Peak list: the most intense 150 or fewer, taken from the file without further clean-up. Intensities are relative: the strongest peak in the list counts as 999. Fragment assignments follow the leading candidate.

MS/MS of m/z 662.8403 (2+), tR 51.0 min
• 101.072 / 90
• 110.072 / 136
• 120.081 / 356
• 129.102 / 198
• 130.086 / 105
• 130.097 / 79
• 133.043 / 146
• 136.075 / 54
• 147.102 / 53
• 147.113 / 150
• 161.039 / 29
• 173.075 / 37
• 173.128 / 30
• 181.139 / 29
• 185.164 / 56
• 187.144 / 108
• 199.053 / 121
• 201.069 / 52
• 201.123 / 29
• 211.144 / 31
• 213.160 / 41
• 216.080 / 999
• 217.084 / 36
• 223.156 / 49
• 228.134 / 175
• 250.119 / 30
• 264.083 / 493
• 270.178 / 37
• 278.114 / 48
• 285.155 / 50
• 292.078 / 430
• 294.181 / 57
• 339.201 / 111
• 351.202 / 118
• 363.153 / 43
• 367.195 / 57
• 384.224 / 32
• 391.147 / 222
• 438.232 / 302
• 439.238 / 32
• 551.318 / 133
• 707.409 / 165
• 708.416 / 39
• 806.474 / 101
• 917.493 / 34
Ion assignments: 147.113 is y1, 294.181 is y2, 351.202 is y3, 438.232 is y4, 551.318 is y5, 707.409 is y7, 806.474 is y8, 292.078 is b2, 391.147 is b3, 129.102 is y1-H2O, 130.086 is y1-NH3, 133.043 is a1, 264.083 is a2, 363.153 is a3, 173.128 is internal-IS-CO, 185.164 is internal-VI-CO, 201.123 is internal-IS, 213.160 is internal-VI, 228.134 is internal-VQ, 285.155 is internal-QVG, 384.224 is internal-VQVG, 101.072 is Imm-Q, 120.081 is Imm-F, 439.238 is y4 isotope, 708.416 is y7 isotope
Likeliest peptide: C(cam)MVQVGVISGFK (prob. 0.99)
Modified residues: carbamidomethylation on C1 | Elemental formula: C58H97N15O16S2 | Calculated mass: 1323.6679 Da | Precursor error: -1.4 ppm | Matched intensity: 63% | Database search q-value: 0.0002 | Source protein: von Willebrand factor (VWF, P04275) | Residues: 2605-2616 | Order not shown by the fragments: C1-M2, G6-V7

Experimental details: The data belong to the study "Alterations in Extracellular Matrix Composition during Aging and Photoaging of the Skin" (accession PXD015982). This one is from Homo sapiens. Cryo-milled skin was extracted step-wise into a cellular fraction (NaCl/CHAPS), a soluble ECM fraction (chaotrope) and an insoluble ECM fraction (CNBr digest). Each fraction was digested by FASP with trypsin and analysed by nanoLC C18 120-min gradient on an LTQ Orbitrap Velos with top-20 CID. Proteins were cut into peptides with trypsin. MS used: LTQ Orbitrap Velos.